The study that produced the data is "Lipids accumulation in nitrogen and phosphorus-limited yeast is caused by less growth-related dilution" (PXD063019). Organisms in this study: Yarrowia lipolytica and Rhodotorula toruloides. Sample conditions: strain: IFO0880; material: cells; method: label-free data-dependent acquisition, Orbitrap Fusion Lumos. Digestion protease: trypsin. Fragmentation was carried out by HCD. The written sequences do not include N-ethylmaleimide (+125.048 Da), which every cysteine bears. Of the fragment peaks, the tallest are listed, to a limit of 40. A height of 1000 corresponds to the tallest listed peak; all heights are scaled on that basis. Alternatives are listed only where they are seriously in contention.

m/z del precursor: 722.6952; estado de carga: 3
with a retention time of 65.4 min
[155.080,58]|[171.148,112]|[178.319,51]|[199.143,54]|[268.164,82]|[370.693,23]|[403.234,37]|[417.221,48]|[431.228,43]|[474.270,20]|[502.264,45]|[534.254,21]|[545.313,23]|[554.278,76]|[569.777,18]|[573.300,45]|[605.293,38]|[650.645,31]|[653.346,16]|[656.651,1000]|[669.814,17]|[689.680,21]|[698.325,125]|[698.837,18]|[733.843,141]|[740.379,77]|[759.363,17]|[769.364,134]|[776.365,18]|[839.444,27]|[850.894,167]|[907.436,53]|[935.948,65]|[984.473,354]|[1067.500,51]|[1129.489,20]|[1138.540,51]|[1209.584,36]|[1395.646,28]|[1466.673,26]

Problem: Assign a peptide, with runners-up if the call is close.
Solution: VVPGLYAAGEAACVSVHGANR (confidence 99%)

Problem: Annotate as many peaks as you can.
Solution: {"y19 3+": 656.651, "y19 2+": 984.473, "y16 2+": 850.894, "y14 2+": 733.843, "y15 2+": 769.364, "y13 2+": 698.325, "a2": 171.148, "int. PGL": 268.164, "y7": 740.379, "y5": 554.278, "y18 2+": 935.948, "int. PG": 155.080, "b2": 199.143, "y17 2+": 907.436, "y10": 1138.540, "y9": 1067.500, "y4": 417.221, "int. PGLYA": 502.264, "int. PGLYAA": 573.300, "int. PGLY": 431.228, "y11 2+": 605.293, "y11": 1209.584, "y13": 1395.646, "y8": 839.444, "y14": 1466.673, "y7 2+": 370.693, "y9 2+": 534.254, "y10 2+": 569.777, "y12 2+": 669.814, "y6": 653.346}